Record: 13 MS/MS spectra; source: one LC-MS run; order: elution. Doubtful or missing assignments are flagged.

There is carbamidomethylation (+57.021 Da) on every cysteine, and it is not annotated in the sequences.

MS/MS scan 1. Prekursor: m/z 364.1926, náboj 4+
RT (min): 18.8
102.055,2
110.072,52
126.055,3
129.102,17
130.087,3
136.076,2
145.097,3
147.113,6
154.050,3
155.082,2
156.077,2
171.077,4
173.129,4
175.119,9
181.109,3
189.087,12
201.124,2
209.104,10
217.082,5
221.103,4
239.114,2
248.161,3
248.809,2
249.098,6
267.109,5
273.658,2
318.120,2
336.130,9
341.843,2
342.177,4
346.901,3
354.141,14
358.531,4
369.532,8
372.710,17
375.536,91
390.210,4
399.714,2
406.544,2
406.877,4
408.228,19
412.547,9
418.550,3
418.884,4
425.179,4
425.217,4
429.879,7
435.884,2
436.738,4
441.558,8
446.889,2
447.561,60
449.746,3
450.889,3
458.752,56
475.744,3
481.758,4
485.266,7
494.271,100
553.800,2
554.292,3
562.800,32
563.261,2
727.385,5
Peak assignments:
  175.119 y(1)
  390.210 y(4)
  273.658 y(5) 2+
  372.710 y(7) 2+
  248.809 y(7) 3+
  408.228 y(8) 2+
  458.752 y(9) 2+
  494.271 y(10) 2+
  562.800 y(11) 2+
  375.536 y(11) 3+
  418.550 y(12) 3+
  447.561 y(13) 3+
  201.124 b(2)
  727.385 y(7)-NH3
  399.714 y(8)-NH3 2+
  449.746 y(9)-H2O 2+
  485.266 y(10)-H2O 2+
  553.800 y(11)-H2O 2+
  554.292 y(11)-NH3 2+
  173.129 a(2)
  181.109 internal HA-CO
  189.087 internal SE-CO
  209.104 internal HA
  217.082 internal SE
  239.114 internal EH-CO
  249.098 internal EH-H2O
  267.109 internal EH
  336.130 internal SEH-H2O
  354.141 internal SEH
  425.179 internal SEHA
  102.055 E immonium
  110.072 H immonium
  418.884 y(12) 3+ 13C
Assignment: LSEHATAPTRGSAR
ID confidence: 0.99
Modifications: none; Stretches of unproven order: P8-T9, G11-A13

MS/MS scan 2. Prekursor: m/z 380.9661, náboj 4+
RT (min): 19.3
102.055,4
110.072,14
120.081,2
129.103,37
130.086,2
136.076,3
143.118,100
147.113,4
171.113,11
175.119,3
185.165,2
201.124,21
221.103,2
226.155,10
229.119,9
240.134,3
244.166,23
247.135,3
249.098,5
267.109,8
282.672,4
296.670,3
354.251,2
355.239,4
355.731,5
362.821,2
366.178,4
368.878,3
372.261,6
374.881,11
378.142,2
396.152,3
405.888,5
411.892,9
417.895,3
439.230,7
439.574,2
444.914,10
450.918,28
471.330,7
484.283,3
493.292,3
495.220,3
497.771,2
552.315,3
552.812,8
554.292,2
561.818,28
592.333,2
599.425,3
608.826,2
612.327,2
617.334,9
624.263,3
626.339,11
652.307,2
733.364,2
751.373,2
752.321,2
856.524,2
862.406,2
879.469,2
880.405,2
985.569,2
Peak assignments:
  147.113 y(1)
  244.166 y(2)
  372.261 y(3)
  471.330 y(4)
  599.425 y(5)
  856.524 y(7)
  985.569 y(8)
  493.292 y(8) 2+
  561.818 y(9) 2+
  374.881 y(9) 3+
  626.339 y(10) 2+
  417.895 y(10) 3+
  450.918 y(11) 3+
  171.113 b(2)
  129.103 y(1)-H2O
  130.086 y(1)-NH3
  226.155 y(2)-H2O
  354.251 y(3)-H2O
  355.731 y(6)-NH3 2+
  484.283 y(8)-H2O 2+
  552.812 y(9)-H2O 2+
  617.334 y(10)-H2O 2+
  143.118 a(2)
  201.124 internal VE-CO
  229.119 internal VE
  249.098 internal EH-H2O
  267.109 internal EH
  366.178 internal VEH
  378.142 internal EHE-H2O
  396.152 internal EHE
  495.220 internal VEHE
  102.055 E immonium
  110.072 H immonium
Assignment: GIVEHEEQKVKPK
ID confidence: 0.99
Modifications: none; Stretches of unproven order: G1-I2, E7-Q8

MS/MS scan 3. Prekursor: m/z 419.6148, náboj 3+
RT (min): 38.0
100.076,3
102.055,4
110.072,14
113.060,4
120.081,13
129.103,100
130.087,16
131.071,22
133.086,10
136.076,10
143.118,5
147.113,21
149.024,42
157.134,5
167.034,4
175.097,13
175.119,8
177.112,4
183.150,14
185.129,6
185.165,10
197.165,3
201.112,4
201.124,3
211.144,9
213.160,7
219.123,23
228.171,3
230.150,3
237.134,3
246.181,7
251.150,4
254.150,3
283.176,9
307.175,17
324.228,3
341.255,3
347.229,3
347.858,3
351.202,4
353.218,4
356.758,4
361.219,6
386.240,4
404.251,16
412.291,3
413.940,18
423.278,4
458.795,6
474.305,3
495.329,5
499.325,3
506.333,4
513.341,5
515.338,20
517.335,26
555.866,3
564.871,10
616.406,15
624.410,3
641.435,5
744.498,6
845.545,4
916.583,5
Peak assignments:
  147.113 y(1)
  246.181 y(2)
  347.229 y(3)
  404.251 y(4)
  517.335 y(5)
  616.406 y(6)
  744.498 y(7)
  845.545 y(8)
  423.278 y(8) 2+
  916.583 y(9)
  458.795 y(9) 2+
  515.338 y(10) 2+
  564.871 y(11) 2+
  228.171 b(2)
  341.255 b(3)
  412.291 b(4)
  513.341 b(5)
  641.435 b(6)
  506.333 b(10) 2+
  555.866 b(11) 2+
  129.103 y(1)-H2O
  130.087 y(1)-NH3
  386.240 y(4)-H2O
  499.325 y(5)-H2O
  211.144 b(2)-NH3
  324.228 b(3)-NH3
  495.329 b(5)-H2O
  624.410 b(6)-NH3
  413.940 parent-NH3 3+
Assignment: KVIATKVLGTVK
ID confidence: 0.50
Next best: KVLATKVLGTVK, 0.50
These differ only by I and L, which have the same mass.

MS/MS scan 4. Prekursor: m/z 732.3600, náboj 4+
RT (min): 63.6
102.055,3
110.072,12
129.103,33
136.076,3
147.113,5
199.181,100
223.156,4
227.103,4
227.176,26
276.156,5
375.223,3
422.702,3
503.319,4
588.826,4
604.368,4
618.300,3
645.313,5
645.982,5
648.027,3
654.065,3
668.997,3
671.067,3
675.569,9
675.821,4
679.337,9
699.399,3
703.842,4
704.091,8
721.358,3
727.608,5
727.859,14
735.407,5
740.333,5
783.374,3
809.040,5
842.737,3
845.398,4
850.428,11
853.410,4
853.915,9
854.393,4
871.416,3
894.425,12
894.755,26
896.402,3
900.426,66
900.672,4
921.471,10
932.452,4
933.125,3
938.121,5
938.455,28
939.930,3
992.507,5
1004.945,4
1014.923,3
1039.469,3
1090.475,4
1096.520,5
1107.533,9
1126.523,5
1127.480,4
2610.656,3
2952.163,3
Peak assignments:
  147.113 y(1)
  276.156 y(2)
  375.223 y(3)
  503.319 y(4)
  604.368 y(5)
  735.407 y(6)
  850.428 y(7)
  921.471 y(8)
  992.507 y(9)
  1107.533 y(10)
  679.337 y(12) 2+
  939.930 y(16) 2+
  842.737 y(21) 3+
  675.821 y(23) 4+
  938.455 y(24) 3+
  704.091 y(24) 4+
  227.176 b(2)
  727.859 b(12) 2+
  853.915 b(14) 2+
  1096.520 b(19) 2+
  129.103 y(1)-H2O
  845.398 b(14)-NH3 2+
  199.181 a(2)
  102.055 E immonium
  110.072 H immonium
  136.076 Y immonium
Assignment: IISSFKN[Deamidated]KEDQYDHLDAADMTKVEK
ID confidence: 0.55
Next best: IISSFKNKEDQ[Deamidated]YDHLDAADMTKVEK, 0.40
The doubt is over which residue is modified.

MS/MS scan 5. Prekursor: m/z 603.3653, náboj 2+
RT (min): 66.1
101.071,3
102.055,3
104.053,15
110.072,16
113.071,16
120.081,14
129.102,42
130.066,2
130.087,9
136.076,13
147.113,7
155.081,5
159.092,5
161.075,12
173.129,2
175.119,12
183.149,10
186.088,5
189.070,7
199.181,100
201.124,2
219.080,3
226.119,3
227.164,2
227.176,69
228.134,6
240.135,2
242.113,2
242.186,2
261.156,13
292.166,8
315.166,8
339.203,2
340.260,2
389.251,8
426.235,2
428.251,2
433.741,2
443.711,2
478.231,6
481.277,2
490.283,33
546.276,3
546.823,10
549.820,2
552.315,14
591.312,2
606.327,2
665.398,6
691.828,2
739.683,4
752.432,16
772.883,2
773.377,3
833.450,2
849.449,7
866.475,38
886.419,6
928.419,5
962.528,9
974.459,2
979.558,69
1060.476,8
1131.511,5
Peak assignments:
  147.113 y(1)
  261.156 y(2)
  389.251 y(3)
  552.315 y(4)
  665.398 y(5)
  752.432 y(6)
  866.475 y(7)
  433.741 y(7) 2+
  979.558 y(8)
  490.283 y(8) 2+
  546.823 y(9) 2+
  227.176 b(2)
  340.260 b(3)
  129.102 y(1)-H2O
  130.087 y(1)-NH3
  849.449 y(7)-NH3
  962.528 y(8)-NH3
  481.277 y(8)-H2O 2+
  199.181 a(2)
  173.129 internal SL-CO
  201.124 internal SL
  228.134 internal IN
  292.166 internal YK
  315.166 internal INS
  428.251 internal IINS
  478.231 internal NSLY
  136.076 Y immonium
Assignment: LIINSLYKNK
ID confidence: 0.99
Modifications: none; Stretches of unproven order: none

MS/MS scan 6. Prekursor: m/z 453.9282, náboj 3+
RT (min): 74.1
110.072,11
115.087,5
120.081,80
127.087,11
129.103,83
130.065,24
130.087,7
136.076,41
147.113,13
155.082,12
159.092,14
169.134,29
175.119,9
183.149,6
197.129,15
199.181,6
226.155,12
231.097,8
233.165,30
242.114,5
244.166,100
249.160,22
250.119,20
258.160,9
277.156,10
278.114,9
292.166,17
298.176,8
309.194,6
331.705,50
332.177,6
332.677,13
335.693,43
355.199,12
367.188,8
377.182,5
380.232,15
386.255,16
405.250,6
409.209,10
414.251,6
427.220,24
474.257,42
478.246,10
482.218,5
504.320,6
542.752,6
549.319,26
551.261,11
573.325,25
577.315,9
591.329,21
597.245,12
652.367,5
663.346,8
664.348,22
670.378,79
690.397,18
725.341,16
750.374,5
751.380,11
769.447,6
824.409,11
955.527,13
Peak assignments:
  147.113 y(1)
  244.166 y(2)
  474.257 y(4)
  573.325 y(5)
  670.378 y(6)
  335.693 y(6) 2+
  769.447 y(7)
  955.527 y(8)
  277.156 b(2)
  405.250 b(3)
  591.329 b(4)
  690.397 b(5)
  129.103 y(1)-H2O
  130.087 y(1)-NH3
  226.155 y(2)-H2O
  355.199 y(3)-H2O
  652.367 y(6)-H2O
  249.160 a(2)
  298.176 internal PVT
  414.251 internal KWV
  427.220 internal PVTE
  478.246 internal YKW
  577.315 internal YKWV
  136.076 Y immonium
  159.092 W immonium
Assignment: IYKWVPVTEPK
ID confidence: 0.99
Modifications: none; Stretches of unproven order: I1-Y2, T8-E9

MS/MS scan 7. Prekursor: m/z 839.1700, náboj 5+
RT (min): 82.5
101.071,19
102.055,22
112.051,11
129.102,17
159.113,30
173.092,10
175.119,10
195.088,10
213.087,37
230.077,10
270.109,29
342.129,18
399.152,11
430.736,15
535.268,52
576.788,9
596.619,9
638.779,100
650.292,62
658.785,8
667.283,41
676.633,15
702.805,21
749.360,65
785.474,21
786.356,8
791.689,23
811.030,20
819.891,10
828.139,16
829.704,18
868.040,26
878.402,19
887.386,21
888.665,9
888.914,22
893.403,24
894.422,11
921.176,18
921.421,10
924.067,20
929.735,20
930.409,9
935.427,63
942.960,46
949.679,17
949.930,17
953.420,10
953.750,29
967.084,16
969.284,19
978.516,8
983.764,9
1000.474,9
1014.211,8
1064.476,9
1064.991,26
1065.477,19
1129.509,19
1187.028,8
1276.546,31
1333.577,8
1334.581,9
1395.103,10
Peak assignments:
  175.119 y(1)
  535.268 y(4)
  650.292 y(5)
  749.360 y(6)
  878.402 y(7)
  935.427 y(8)
  1064.476 y(9)
  1276.546 y(11)
  638.779 y(11) 2+
  1333.577 y(12)
  667.283 y(12) 2+
  702.805 y(13) 2+
  430.736 b(7) 2+
  576.788 b(9) 2+
  819.891 b(13) 2+
  942.960 b(15) 2+
  1000.474 b(16) 2+
  1064.991 b(17) 2+
  1129.509 b(18) 2+
  1187.028 b(19) 2+
  791.689 b(19) 3+
  829.704 b(21) 3+
  868.040 b(22) 3+
  929.735 b(24) 3+
  953.420 b(25) 3+
  213.087 internal PD
  230.077 internal DGG
  270.109 internal GPD
  342.129 internal PDE
  399.152 internal GPDE
  101.071 Q immonium
  102.055 E immonium
  953.750 b(25) 3+ 13C
  1065.477 y(9) 13C
  1334.581 y(12) 13C
Assignment: FRKVDVDEYDENKFVDEEDGGDGQAGPDEGEVDSCLR as its M+1 isotope
ID confidence: 0.85
Next best: something else, 0.15
Modifications: only the fixed ones; Stretches of unproven order: F1-D7, E8-Y9, D10-K13, F14-V15, G23-Q24, P27-D28, S34-L36

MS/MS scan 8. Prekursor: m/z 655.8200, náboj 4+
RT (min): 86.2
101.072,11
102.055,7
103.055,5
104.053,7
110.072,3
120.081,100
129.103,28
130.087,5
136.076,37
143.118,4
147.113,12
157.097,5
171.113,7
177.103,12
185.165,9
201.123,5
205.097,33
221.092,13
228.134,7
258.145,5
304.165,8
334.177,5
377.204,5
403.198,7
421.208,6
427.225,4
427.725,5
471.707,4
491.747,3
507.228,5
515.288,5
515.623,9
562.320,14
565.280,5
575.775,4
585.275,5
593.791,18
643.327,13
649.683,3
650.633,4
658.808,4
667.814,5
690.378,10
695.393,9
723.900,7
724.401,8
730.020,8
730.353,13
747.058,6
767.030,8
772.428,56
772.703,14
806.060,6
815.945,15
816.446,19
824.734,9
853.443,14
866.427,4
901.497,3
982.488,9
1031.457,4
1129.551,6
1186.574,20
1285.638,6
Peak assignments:
  147.113 y(1)
  377.204 y(3)
  562.320 y(5)
  690.378 y(6)
  853.443 y(7)
  427.225 y(7) 2+
  982.488 y(8)
  491.747 y(8) 2+
  1129.551 y(9)
  565.280 y(9) 2+
  1186.574 y(10)
  593.791 y(10) 2+
  1285.638 y(11)
  643.327 y(11) 2+
  730.020 y(19) 3+
  772.703 y(20) 3+
  824.734 y(22) 3+
  205.097 b(2)
  304.165 b(3)
  667.814 b(12) 2+
  129.103 y(1)-H2O
  130.087 y(1)-NH3
  258.145 y(2)-H2O
  585.275 y(10)-NH3 2+
  1031.457 b(9)-NH3
  658.808 b(12)-H2O 2+
  177.103 a(2)
  143.118 internal AV-CO
  157.097 internal GV
  171.113 internal AV
  228.134 internal VQ
  101.072 Q immonium
  102.055 E immonium
  104.053 M immonium
  120.081 F immonium
  136.076 Y immonium
  427.725 y(7) 2+ 13C
  730.353 y(19) 3+ 13C
Assignment: FGVQMDRVDQSAVGFEYQGKTEK as its M+1 isotope
ID confidence: 0.90
Modifications: none; Stretches of unproven order: M5-A12, G19-K20, T21-E22

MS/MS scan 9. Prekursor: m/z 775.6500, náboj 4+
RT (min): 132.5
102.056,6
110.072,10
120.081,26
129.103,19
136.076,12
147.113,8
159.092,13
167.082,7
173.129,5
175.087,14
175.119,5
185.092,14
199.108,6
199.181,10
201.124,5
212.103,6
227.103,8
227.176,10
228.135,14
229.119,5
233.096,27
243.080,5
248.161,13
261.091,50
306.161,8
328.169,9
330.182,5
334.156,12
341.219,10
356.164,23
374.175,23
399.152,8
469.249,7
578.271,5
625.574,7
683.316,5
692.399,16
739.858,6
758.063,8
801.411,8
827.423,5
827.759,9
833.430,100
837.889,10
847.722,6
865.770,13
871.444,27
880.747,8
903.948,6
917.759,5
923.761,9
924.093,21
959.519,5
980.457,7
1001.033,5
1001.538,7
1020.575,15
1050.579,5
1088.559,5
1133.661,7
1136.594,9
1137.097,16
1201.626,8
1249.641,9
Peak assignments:
  147.113 y(1)
  248.161 y(2)
  692.399 y(6)
  1020.575 y(9)
  1133.661 y(10)
  1001.033 y(18) 2+
  1136.594 y(21) 2+
  758.063 y(21) 3+
  1249.641 y(23) 2+
  833.430 y(23) 3+
  871.444 y(24) 3+
  261.091 b(2)
  374.175 b(3)
  129.103 y(1)-H2O
  243.080 b(2)-H2O
  356.164 b(3)-H2O
  469.249 b(4)-H2O
  102.056 a(1)
  233.096 a(2)
  173.129 internal SI-CO
  199.108 internal PE-CO
  199.181 internal IL-CO
  201.124 internal SI
  212.103 internal NP
  227.103 internal PE
  227.176 internal IL
  228.135 internal LN
  341.219 internal ILN
  399.152 internal PEGD
  110.072 H immonium
  120.081 F immonium
  1001.538 y(18) 2+ 13C
  1137.097 y(21) 2+ 13C
Assignment: EMILNPEGDVNSAKVCAHITNIPFSITK as its M+1 isotope
ID confidence: 0.90
Modifications: only the fixed ones; Stretches of unproven order: E1-M2, P6-E7, G8-V10, N11-H18, T20-I22, P23-I26

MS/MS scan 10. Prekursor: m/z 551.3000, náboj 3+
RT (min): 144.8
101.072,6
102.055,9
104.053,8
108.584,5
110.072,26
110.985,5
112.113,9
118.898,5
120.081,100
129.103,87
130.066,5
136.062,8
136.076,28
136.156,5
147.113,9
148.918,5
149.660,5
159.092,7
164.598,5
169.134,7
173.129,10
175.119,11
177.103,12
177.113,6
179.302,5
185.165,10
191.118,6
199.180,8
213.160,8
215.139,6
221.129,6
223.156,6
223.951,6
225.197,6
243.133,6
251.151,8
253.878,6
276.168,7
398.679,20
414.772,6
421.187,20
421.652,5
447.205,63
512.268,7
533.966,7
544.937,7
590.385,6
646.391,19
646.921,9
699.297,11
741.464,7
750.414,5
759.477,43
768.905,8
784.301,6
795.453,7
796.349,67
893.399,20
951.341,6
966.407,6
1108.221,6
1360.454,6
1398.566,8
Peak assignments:
  147.113 y(1)
  421.187 y(3)
  699.297 y(5)
  796.349 y(6)
  398.679 y(6) 2+
  893.399 y(7)
  447.205 y(7) 2+
  646.391 b(6)
  759.477 b(7)
  129.103 y(1)-H2O
  741.464 b(7)-H2O
  215.139 internal TL
  104.053 M immonium
  120.081 F immonium
Assignment: LGFKVTLPPFMCNK
ID confidence: 0.90
Modifications: only the fixed ones; Stretches of unproven order: L1-T6, F10-M11, C12-N13

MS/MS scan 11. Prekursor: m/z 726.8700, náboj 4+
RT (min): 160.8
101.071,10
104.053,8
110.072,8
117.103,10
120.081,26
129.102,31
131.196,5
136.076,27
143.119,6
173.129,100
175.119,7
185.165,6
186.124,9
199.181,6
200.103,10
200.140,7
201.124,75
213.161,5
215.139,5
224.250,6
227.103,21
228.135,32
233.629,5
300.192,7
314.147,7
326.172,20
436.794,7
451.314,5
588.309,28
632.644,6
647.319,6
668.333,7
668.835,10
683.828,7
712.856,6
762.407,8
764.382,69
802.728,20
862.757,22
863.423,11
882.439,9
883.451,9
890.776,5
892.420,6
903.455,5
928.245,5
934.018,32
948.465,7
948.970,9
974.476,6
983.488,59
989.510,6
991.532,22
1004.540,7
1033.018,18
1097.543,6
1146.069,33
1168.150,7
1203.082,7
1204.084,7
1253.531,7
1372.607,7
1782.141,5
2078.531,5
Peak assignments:
  175.119 y(1)
  588.309 y(5)
  668.333 y(11) 2+
  983.488 y(17) 2+
  1033.018 y(18) 2+
  1097.543 y(19) 2+
  1146.069 y(20) 2+
  764.382 y(20) 3+
  1203.082 y(21) 2+
  201.124 b(2)
  300.192 b(3)
  974.476 y(17)-H2O 2+
  173.129 a(2)
  185.165 internal LV-CO
  200.103 internal QA
  200.140 internal VQ-CO
  213.161 internal LV
  227.103 internal PE
  228.135 internal VQ
  314.147 internal QAN
  326.172 internal PEV
  101.071 Q immonium
  104.053 M immonium
  110.072 H immonium
  668.835 y(11) 2+ 13C
Assignment: SLVQANPEVAMDSIIHMTQHISPTQR as its M+1 isotope
ID confidence: 0.90
Modifications: none; Stretches of unproven order: S1-L2, Q4-A5, A10-I15, H16-I21, S22-Q25

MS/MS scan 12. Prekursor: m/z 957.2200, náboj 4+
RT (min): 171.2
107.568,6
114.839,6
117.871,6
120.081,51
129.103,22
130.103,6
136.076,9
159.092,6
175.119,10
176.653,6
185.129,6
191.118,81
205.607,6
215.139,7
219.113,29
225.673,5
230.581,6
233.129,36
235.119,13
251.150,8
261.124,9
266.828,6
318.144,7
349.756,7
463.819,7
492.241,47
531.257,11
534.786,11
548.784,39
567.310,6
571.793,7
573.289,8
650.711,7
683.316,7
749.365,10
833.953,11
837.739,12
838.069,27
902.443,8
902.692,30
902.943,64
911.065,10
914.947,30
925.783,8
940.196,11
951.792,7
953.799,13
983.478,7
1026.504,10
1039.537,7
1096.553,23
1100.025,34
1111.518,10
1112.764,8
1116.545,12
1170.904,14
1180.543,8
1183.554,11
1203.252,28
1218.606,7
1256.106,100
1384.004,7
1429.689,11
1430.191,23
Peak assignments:
  175.119 y(1)
  914.947 y(15) 2+
  1100.025 y(18) 2+
  1256.106 y(22) 2+
  837.739 y(22) 3+
  1429.689 y(25) 2+
  902.443 y(32) 4+
  219.113 b(2)
  749.365 b(7)
  1111.518 y(8)-H2O
  1183.554 b(11)-H2O
  191.118 a(2)
  318.144 internal PYG
  531.257 internal PYGNV
  120.081 F immonium
  136.076 Y immonium
  159.092 W immonium
  838.069 y(22) 3+ 13C
  902.692 y(32) 4+ 13C
  902.943 y(32) 4+ 13C2
  1430.191 y(25) 2+ 13C
Assignment: AFPYGNVAFPHLPGSAPSWPSLVDTSKQWDYYAR as its M+1 isotope
ID confidence: 0.60
Next best: something else, 0.40

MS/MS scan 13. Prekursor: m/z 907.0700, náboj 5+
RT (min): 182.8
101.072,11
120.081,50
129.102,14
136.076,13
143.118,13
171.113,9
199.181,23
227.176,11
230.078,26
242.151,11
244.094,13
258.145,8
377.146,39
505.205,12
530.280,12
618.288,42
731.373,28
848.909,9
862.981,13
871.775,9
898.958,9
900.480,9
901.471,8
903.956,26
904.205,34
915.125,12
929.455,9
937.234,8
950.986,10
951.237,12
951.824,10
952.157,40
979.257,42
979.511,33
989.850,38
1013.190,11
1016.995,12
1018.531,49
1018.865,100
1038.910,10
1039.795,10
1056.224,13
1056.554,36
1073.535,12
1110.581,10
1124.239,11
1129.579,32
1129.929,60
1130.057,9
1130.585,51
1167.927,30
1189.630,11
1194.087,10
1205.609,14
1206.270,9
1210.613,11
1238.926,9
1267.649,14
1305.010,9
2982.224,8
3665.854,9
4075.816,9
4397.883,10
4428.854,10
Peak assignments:
  862.981 y(15) 2+
  951.824 y(25) 3+
  1018.531 y(27) 3+
  1056.224 y(28) 3+
  1110.581 y(29) 3+
  1129.579 y(30) 3+
  1167.927 y(31) 3+
  1210.613 y(32) 3+
  1305.010 y(35) 3+
  230.078 b(2)
  377.146 b(3)
  505.205 b(4)
  618.288 b(5)
  731.373 b(6)
  901.471 b(8)
  129.102 y(1)-H2O
  258.145 y(2)-NH3
  101.072 Q immonium
  120.081 F immonium
  136.076 Y immonium
  952.157 y(25) 3+ 13C
  1018.865 y(27) 3+ 13C
  1056.554 y(28) 3+ 13C
Assignment: NDFQLIGIQDGYLSLLQDSGEVREDLRLPEGDLGKEIEQK as its M+1 isotope
ID confidence: 0.90
Modifications: none; Stretches of unproven order: N1-D2, G7-I8, S14-L15, L16-D25, L26-K40

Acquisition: The sample derives from Homo sapiens. The sample: strain: K562; material: cytoplasmic fraction; extract: total protein; method: nanoLC-MS/MS Q Exactive Plus, data-dependent. The protease used was trypsin. The data were collected using HCD fragmentation.